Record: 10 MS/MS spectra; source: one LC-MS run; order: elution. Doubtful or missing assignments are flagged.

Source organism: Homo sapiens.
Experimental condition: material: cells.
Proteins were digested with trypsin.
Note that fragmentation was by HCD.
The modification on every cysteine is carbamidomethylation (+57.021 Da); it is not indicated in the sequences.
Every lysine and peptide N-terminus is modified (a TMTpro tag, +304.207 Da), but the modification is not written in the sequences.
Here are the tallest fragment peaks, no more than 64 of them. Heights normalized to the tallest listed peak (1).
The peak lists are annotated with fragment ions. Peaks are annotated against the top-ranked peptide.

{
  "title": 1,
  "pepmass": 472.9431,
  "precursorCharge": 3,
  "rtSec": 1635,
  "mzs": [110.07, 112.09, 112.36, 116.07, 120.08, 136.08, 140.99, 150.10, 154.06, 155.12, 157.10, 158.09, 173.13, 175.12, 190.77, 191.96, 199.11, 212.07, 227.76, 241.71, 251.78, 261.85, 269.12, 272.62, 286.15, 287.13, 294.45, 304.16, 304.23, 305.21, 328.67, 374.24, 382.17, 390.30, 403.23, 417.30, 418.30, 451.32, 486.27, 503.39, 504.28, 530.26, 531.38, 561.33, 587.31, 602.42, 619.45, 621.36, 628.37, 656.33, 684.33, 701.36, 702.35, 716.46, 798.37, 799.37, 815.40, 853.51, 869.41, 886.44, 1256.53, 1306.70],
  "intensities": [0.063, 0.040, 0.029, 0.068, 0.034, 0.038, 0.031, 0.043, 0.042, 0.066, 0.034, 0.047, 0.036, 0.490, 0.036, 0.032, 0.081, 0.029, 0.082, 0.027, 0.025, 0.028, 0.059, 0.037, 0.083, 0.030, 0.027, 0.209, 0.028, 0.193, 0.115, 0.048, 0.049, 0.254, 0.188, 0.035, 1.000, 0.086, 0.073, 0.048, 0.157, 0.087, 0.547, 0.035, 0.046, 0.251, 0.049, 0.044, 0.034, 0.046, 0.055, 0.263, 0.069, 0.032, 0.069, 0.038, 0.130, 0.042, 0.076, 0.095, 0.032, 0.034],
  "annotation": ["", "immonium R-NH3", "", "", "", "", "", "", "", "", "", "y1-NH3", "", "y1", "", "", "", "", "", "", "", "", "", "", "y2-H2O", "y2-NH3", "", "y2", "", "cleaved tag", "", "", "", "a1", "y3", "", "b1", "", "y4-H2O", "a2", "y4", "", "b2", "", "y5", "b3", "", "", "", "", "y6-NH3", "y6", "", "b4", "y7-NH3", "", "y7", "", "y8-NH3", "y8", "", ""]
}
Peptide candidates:
- LIANNT(-18.01)TVER - 75%
- LIANNTT(-18.01)VER - 10%
Source protein: Actin-like protein 6A (ACTL6A, O96019) | Measured neutral mass: 1415.807 Da

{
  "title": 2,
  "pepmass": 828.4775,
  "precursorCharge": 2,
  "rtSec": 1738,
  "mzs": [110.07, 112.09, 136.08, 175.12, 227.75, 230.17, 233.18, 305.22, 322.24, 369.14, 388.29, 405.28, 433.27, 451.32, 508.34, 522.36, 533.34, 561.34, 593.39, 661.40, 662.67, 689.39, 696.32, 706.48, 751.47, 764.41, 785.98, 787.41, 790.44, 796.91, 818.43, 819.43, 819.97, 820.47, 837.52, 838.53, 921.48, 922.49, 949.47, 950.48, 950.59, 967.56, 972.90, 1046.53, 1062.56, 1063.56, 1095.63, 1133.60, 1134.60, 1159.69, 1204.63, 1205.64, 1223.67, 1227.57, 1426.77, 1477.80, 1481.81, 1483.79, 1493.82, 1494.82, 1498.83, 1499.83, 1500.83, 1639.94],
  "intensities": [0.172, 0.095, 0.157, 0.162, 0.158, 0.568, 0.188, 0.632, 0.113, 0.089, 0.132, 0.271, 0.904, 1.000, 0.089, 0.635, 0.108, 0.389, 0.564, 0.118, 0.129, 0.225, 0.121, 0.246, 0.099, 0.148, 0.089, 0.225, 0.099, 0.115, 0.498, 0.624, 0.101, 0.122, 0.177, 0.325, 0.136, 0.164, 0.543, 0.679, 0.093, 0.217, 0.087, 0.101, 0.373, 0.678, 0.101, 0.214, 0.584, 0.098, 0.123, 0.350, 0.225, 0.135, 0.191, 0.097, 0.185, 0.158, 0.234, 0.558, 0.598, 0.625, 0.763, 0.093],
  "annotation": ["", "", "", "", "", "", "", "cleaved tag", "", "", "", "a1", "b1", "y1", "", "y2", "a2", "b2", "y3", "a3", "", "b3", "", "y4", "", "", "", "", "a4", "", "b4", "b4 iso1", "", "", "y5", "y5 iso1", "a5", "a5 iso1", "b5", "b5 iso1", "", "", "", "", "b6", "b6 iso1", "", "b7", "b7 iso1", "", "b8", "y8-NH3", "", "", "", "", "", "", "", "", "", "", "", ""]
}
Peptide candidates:
- QQQEMLAAK selected as M+1 - 99%
Mods: only the fixed ones | Source protein: Histone deacetylase 5 (HDAC5, Q9UQL6) | Measured neutral mass: 1654.940 Da (M+1 peak) | Stretches of unproven order: none

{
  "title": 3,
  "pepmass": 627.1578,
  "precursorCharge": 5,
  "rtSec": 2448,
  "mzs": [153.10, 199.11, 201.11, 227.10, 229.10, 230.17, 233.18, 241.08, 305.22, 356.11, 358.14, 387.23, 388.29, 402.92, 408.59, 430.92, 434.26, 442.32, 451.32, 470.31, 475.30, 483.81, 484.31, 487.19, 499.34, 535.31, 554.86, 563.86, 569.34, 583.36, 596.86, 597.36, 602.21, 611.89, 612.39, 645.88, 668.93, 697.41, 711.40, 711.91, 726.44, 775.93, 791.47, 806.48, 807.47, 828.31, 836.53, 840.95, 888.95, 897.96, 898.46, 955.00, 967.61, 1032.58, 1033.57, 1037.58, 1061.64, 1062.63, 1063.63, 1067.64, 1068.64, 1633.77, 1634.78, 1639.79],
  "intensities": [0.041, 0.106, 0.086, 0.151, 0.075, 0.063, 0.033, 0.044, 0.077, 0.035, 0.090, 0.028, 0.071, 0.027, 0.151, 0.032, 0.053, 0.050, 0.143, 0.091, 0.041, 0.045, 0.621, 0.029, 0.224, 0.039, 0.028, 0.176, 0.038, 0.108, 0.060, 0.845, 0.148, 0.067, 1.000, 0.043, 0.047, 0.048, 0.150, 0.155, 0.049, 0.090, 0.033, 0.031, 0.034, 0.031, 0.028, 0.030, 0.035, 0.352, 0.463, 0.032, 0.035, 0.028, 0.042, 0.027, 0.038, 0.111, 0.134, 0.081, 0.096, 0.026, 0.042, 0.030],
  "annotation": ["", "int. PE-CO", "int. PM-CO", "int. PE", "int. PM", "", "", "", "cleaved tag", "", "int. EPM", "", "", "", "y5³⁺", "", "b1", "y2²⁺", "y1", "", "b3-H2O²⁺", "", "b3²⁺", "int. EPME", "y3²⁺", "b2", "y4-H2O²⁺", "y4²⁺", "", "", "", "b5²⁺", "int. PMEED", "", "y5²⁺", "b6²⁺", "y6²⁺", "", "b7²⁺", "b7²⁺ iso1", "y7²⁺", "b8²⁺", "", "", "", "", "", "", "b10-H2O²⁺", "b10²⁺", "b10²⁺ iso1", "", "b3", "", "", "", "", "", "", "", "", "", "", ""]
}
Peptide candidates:
- ETKPEPMEEDLPENKK selected as M+1 - 99%
Mods: only the fixed ones | Source protein: Stress-induced-phosphoprotein 1 (STIP1, P31948) | Measured neutral mass: 3130.753 Da (M+1 peak) | Stretches of unproven order: P4-E5

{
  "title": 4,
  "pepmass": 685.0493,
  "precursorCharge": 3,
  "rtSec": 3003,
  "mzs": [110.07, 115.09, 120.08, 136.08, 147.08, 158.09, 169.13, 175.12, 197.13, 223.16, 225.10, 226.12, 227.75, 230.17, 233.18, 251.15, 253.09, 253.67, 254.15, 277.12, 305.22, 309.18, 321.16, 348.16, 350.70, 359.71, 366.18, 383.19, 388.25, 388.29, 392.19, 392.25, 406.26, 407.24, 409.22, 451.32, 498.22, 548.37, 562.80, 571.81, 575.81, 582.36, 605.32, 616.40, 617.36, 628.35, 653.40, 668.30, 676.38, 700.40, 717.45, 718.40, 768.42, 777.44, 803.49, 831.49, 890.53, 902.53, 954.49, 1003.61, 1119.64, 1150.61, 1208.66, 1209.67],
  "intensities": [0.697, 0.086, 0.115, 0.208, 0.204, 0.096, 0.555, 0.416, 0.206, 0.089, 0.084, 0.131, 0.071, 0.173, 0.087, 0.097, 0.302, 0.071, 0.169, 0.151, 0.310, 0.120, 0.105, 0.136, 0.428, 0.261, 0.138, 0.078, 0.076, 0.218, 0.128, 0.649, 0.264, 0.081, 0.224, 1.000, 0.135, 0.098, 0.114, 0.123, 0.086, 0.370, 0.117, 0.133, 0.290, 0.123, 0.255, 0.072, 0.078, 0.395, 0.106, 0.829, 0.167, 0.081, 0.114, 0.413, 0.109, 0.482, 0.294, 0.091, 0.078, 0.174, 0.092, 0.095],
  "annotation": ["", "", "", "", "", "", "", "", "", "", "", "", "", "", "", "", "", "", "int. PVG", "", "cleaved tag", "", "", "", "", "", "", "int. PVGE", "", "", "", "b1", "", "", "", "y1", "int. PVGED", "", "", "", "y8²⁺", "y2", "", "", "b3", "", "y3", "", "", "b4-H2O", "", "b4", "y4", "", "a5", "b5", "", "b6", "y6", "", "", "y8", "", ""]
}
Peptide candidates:
- SPQTLAPVGEDAMK selected as M+1 - 99%
Mods: only the fixed ones | Source protein: Symplekin (SYMPK, Q92797) | Measured neutral mass: 2052.126 Da (M+1 peak) | Stretches of unproven order: P2-Q3, P7-V8, G9-E10

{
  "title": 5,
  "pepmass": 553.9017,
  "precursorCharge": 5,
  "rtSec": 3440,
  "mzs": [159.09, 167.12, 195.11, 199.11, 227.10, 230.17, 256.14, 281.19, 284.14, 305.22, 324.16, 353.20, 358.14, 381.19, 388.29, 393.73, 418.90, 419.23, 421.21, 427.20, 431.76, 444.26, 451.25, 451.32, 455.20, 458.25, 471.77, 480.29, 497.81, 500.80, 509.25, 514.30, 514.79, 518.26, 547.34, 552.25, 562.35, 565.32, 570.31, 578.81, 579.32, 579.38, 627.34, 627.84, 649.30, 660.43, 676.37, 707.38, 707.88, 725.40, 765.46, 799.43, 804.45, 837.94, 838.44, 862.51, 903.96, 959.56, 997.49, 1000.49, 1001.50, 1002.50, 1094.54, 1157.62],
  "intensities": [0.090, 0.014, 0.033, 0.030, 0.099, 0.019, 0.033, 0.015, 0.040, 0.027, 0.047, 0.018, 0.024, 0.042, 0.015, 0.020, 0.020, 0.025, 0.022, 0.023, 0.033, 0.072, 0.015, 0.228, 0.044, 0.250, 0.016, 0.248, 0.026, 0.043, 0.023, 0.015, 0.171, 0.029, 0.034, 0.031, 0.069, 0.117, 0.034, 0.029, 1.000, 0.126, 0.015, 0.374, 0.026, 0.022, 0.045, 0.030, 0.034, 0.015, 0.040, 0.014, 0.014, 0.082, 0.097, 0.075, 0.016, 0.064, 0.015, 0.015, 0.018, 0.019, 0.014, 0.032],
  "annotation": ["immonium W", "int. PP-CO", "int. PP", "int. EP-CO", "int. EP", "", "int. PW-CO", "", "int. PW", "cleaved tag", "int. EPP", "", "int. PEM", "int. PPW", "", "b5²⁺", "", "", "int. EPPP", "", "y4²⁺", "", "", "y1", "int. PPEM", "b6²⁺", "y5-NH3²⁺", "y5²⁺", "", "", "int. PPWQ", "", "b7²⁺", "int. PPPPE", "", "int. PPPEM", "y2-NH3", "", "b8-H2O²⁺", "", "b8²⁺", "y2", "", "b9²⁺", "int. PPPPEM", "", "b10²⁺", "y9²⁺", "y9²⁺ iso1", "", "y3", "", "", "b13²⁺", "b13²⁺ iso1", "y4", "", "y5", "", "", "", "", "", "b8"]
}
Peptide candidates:
- GGRPNEIEPPPPEMPPWQK selected as M+1 - 99%
Mods: only the fixed ones | Measured neutral mass: 2764.472 Da (M+1 peak) | Stretches of unproven order: G1-N5, P11-E13

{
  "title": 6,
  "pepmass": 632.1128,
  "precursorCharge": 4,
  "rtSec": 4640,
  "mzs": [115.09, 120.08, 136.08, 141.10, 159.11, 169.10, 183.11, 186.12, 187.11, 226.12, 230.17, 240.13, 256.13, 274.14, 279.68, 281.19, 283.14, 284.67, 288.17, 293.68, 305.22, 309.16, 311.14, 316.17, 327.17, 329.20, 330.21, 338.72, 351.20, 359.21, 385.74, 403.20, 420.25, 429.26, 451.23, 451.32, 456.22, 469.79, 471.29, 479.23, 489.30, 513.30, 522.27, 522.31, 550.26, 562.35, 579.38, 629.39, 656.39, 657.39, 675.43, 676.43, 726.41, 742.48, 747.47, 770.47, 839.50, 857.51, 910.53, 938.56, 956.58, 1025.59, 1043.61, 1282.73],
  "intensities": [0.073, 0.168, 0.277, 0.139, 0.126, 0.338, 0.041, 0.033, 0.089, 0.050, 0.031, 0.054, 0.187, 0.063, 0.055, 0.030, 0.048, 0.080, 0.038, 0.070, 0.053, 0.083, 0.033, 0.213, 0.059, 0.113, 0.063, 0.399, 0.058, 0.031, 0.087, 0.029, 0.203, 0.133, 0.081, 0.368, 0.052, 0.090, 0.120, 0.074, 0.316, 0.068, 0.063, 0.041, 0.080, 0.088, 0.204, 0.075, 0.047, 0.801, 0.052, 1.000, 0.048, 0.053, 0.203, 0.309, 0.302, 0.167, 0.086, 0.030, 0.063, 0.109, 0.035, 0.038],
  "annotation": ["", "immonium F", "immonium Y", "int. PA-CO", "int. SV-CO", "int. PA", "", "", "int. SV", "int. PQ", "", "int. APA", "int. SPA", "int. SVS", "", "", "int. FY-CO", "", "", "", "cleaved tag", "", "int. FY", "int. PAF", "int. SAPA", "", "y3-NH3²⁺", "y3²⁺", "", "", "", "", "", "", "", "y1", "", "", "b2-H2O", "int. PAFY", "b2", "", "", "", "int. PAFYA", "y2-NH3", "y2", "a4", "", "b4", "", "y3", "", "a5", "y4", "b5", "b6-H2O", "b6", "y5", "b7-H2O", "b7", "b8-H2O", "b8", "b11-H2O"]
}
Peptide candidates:
- PSPAISVSVSAPAFYAPQK - 99%
Mods: only the fixed ones | Mass error: +1.4 ppm | Source protein: Zyxin (ZYX, Q15942) | Measured neutral mass: 2524.422 Da | Stretches of unproven order: P1-S2, P3-A4, V9-F14

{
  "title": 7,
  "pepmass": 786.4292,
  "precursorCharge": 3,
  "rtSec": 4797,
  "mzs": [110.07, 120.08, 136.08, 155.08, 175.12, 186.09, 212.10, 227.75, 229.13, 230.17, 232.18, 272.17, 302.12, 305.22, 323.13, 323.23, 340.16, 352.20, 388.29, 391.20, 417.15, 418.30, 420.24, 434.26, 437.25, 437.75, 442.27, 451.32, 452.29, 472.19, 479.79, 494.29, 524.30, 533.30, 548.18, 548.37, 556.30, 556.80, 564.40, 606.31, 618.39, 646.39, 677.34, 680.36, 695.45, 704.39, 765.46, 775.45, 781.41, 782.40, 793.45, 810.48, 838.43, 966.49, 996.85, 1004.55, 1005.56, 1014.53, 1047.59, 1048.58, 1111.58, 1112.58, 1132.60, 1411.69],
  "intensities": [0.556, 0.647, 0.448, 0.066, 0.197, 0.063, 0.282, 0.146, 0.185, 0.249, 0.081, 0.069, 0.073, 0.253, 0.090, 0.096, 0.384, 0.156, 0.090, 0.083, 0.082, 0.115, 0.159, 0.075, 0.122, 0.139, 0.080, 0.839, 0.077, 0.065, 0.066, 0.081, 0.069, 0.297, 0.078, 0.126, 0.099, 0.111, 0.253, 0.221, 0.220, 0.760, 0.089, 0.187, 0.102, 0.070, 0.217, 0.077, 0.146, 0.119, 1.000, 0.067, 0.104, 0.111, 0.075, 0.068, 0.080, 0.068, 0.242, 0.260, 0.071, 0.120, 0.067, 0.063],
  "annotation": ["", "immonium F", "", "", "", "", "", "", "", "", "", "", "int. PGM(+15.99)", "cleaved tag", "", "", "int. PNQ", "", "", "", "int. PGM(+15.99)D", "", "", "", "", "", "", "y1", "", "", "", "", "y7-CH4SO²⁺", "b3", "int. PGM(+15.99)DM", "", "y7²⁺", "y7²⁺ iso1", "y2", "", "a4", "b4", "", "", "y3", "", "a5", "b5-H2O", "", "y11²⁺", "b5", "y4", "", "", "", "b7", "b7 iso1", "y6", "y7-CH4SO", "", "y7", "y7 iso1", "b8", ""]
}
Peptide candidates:
- GGNLFPNQLPGM(+15.99)DMIK selected as M+1 - 98%
Mods: oxidation on M12 | Source protein: Nuclear receptor coactivator 2 (NCOA2, Q15596) | Measured neutral mass: 2356.266 Da (M+1 peak) | Stretches of unproven order: G1-N3, P6-N7, G11-M12

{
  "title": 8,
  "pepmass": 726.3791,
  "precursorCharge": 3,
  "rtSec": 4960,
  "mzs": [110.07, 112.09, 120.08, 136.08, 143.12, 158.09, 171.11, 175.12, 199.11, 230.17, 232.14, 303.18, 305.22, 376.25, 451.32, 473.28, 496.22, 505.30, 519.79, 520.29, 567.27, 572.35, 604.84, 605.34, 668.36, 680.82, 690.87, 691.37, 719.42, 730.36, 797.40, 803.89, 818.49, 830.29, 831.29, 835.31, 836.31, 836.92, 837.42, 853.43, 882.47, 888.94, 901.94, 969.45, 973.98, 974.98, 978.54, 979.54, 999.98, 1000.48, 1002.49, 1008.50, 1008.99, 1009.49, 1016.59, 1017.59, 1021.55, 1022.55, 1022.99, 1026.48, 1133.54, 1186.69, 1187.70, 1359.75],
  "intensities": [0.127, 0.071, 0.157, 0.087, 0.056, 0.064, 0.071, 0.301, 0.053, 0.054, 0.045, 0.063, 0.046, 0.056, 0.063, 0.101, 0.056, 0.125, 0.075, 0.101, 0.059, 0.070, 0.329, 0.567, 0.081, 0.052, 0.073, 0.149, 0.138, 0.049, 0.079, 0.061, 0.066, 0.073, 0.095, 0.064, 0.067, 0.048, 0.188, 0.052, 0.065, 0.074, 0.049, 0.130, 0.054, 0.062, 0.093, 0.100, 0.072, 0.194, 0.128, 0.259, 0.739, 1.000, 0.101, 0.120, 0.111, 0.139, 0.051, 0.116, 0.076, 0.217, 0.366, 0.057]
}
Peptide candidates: none found
Measured neutral mass: 2176.115 Da

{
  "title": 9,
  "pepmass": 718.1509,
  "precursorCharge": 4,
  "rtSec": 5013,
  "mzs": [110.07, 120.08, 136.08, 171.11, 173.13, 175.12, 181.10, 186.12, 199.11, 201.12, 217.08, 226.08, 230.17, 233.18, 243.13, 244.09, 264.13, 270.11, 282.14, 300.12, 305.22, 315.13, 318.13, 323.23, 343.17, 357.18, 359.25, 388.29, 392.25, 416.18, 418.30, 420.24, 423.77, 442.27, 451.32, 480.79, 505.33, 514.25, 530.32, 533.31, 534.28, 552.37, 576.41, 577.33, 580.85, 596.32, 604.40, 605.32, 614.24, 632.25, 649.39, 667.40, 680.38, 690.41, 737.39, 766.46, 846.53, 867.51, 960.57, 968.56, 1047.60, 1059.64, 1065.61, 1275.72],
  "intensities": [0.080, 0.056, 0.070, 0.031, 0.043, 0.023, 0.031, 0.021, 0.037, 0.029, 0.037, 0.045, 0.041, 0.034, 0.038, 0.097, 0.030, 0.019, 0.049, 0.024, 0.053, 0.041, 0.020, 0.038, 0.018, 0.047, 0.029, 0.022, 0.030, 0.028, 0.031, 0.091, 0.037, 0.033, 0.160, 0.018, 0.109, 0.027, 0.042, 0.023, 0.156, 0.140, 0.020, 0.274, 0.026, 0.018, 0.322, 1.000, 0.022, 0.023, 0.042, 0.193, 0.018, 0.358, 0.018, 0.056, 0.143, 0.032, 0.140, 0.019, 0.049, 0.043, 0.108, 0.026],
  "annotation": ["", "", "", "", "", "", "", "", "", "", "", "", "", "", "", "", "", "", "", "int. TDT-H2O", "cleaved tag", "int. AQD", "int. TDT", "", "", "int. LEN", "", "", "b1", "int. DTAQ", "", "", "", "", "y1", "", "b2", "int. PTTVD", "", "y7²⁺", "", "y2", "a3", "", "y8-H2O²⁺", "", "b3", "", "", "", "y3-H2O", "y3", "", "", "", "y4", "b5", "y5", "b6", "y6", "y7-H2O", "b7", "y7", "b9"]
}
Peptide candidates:
- SLVLENVTDTAQDIPTTVDTK selected as M+1 - 99%
Mods: only the fixed ones | Source protein: Beta/gamma crystallin domain-containing protein 1 (CRYBG1, Q9Y4K1) | Measured neutral mass: 2868.574 Da (M+1 peak) | Stretches of unproven order: L4-E5, T8-D9, T10-I14

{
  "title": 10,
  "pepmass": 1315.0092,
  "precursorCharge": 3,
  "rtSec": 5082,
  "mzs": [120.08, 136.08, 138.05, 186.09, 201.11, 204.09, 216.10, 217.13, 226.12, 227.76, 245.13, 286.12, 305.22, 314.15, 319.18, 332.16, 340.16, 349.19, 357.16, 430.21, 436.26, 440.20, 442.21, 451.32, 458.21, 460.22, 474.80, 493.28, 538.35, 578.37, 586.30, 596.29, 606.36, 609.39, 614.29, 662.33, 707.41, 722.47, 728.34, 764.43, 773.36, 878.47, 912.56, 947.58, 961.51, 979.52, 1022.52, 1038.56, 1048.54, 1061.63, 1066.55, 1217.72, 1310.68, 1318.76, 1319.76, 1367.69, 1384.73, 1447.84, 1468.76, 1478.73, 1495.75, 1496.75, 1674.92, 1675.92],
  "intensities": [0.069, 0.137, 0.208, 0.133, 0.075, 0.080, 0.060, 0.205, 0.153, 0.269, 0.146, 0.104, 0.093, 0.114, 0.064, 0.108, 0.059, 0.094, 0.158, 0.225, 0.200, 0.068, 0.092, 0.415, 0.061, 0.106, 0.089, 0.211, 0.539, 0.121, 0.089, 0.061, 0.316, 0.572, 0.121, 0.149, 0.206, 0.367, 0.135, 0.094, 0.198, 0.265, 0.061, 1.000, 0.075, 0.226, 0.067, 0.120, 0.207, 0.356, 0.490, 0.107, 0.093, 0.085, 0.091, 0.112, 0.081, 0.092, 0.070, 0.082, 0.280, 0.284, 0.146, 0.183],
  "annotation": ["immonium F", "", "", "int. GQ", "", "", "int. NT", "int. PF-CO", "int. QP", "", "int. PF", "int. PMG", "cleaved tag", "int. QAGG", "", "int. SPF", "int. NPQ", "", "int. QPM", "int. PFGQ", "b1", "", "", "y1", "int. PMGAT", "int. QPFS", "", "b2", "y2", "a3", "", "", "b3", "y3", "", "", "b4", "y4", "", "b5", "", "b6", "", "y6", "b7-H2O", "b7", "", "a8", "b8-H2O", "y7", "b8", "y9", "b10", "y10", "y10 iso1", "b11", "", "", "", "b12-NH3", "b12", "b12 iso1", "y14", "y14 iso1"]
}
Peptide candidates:
- MGITGNTSPFGQPFSQAGGQPMGATGVNPQLASK selected as M+1 - 80%
- MGITGNTSPFGQPFSQ(+0.98)AGGQPMGATGVNPQLASK - 5%
- MGITGNTSPFGQPFSQAGGQ(+0.98)PMGATGVNPQLASK - 5%
Source protein: CREB-binding protein (CREBBP, Q92793) | Measured neutral mass: 3942.006 Da (M+1 peak)